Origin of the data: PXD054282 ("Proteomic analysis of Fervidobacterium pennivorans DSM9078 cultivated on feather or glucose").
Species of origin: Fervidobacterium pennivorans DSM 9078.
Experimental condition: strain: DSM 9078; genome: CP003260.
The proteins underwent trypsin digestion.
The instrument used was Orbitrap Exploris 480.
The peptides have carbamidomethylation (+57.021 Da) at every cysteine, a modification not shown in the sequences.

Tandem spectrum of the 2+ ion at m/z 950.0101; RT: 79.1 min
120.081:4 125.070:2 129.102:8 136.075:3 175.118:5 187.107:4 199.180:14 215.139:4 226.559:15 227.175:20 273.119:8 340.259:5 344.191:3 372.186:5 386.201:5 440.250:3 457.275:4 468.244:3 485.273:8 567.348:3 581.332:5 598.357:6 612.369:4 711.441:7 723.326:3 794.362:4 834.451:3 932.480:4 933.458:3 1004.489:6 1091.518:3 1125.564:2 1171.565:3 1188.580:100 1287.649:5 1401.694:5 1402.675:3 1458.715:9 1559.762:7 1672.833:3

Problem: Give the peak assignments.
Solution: 723.326 -> y6+; 794.362 -> y7+; 1004.489 -> y9+; 1091.518 -> y10+; 1188.580 -> y11+; 1287.649 -> y12+; 1401.694 -> y13+; 1458.715 -> y14+; 1559.762 -> y15+; 1672.833 -> y16+; 227.175 -> b2+; 340.259 -> b3+; 612.369 -> b6+; 711.441 -> b7+; 1171.565 -> y11-NH3+; 199.180 -> a2+; 215.139 -> LT internal; 273.119 -> TGN internal; 372.186 -> TGNV internal; 386.201 -> LTGN internal; 120.081 -> immonium F

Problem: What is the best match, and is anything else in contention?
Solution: IILTGNVPSPIARPSGCF [high, 99%]

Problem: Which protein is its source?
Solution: Oligopeptide/dipeptide ABC transporter, ATP-binding protein (Ferpe_1836, H9UEE4), residues 277 to 294.

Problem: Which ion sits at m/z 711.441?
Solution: The peak at m/z 711.441 is assigned to b7+, which represents the first 7 residues (IILTGNV), charge 1+.